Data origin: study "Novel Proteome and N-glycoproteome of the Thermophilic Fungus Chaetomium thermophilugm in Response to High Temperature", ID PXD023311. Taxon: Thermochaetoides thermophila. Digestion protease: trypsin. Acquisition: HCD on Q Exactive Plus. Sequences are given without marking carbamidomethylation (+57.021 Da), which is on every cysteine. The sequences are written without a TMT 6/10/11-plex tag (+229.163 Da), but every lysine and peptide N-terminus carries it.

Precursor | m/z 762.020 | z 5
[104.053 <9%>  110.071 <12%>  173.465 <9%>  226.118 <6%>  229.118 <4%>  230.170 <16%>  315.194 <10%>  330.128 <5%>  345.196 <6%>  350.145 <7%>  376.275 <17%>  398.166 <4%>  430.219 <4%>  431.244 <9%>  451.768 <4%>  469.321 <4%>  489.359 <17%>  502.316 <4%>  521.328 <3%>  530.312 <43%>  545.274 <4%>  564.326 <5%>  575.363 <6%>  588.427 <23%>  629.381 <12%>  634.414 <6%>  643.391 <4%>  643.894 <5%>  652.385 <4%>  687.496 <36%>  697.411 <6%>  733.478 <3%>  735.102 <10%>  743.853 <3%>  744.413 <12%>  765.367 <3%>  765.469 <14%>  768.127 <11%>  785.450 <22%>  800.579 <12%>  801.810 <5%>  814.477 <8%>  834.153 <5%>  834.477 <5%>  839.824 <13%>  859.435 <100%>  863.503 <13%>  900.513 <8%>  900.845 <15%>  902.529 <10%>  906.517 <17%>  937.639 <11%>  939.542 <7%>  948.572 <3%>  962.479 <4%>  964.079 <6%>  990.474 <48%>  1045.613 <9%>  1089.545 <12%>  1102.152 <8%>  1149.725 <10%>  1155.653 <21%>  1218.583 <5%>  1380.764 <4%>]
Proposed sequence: SNVVDDMVEANTVLYKPGEHPDHIVVIK 0.99
Modifications: only the fixed ones
Elemental formula: C162[13C]12H280N39[15N]3O50S
Theoretical neutral mass: 3805.0693 Da
Bond coverage: 23 of 27
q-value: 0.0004
Protein match: inositol-3-phosphate synthase (CTHT_0052500, G0SDP4)
Protein positions: 396-423
Neutral mass: 3805.064 Da
Interpreted peaks: 376.275 y1+ +K, 489.359 y2+ +I, 588.427 y3+ +V, 687.496 y4+ +V, 800.579 y5+ +I, 937.639 y6+ +H, 469.321 y6++, 1149.725 y8+ +PD, 575.363 y8++, 643.894 y9++ +H, 785.450 y12++ +PGE, 964.079 y13++ +K, 1045.613 y14++ +Y, 697.411 y14+++, 1102.152 y15++ +L, 735.102 y15+++, 768.127 y16+++ +V, 801.810 y17+++ +T, 839.824 y18+++ +N, 863.503 y19+++ +A, 906.517 y20+++ +E, 939.542 y21+++ +V, 431.244 b2+ +SN, 530.312 b3+ +V, 629.381 b4+ +V, 744.413 b5+ +D, 859.435 b6+ +D, 990.474 b7+ +M, 1089.545 b8+ +V, 1218.583 b9+ +E, 502.316 a3+, 962.479 a7+, 229.118 int. VE, 330.128 int. VDD, 350.145 int. HPD, 521.328 int. YK, 634.414 int. LYK, 733.478 int. VLYK, 104.053 imm(M), 110.071 imm(H), 230.170 intact tag